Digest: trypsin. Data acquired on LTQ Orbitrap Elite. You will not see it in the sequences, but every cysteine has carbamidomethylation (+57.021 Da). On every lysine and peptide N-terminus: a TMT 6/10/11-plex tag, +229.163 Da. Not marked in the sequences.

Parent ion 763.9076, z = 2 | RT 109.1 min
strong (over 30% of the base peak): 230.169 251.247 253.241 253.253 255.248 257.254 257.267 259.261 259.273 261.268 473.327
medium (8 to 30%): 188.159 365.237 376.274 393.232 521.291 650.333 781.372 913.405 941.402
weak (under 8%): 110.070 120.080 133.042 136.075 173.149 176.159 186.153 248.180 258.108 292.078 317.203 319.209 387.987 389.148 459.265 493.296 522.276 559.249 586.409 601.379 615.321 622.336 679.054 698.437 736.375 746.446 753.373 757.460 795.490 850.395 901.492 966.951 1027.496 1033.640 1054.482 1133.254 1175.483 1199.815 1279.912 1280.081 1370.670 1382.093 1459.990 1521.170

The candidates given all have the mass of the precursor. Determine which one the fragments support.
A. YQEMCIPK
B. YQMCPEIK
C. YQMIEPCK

A, namely YQEMCIPK. Matched ions (b and y): 10 for A, 3 for B and 3 for C.

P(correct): 99%
Annotation: {"133.042": "imm(C(cam))", "136.075": "imm(Y)", "230.169": "intact tag", "365.237": "a1+", "376.274": "y1+", "389.148": "int. QEM", "393.232": "b1+", "473.327": "y2+", "493.296": "a2+", "521.291": "b2+", "586.409": "y3+", "622.336": "a3+", "650.333": "b3+", "746.446": "y4+", "753.373": "a4+", "781.372": "b4+", "913.405": "a5+", "941.402": "b5+", "1054.482": "b6+"}